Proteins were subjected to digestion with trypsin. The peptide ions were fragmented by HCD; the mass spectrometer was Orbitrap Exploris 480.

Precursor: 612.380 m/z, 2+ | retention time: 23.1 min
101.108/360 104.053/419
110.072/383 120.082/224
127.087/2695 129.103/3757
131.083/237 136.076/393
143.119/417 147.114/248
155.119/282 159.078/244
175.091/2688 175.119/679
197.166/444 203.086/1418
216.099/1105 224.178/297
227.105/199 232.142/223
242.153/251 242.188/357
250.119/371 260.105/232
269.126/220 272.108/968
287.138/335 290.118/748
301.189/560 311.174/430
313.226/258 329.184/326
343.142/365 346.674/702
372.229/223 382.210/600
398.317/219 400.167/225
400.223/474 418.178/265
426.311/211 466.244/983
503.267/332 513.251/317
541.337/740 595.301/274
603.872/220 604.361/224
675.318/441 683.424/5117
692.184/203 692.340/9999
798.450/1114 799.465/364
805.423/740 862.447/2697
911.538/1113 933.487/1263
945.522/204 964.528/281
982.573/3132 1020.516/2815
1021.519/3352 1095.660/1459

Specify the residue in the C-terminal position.
Residue: arginine (R).

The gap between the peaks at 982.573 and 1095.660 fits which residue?
They sit 113.087 apart, and that matches leucine or isoleucine (L/I) (residue mass 113.084).

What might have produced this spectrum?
{"KLALDPNLIAR": "secure, 99%"}

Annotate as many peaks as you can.
101.108: a1; 175.119: y1; 224.178: b2-18; 242.188: b2; 313.226: b3; 398.317: a4; 426.311: b4; 541.337: b5; 603.872: p-17^2+; 683.424: y6; 798.450: y7; 911.538: y8; 982.573: y9; 1095.660: y10
Further peaks fit a co-eluting peptide: AMSAGLPESFGR/2 at m/z 611.80, with 203.086: b2; 232.142: y2; 290.118: b3; 418.178: b5; 466.244: y4; 692.340: y6; 805.423: y7; 862.447: y8; 933.487: y9; 1020.516: y10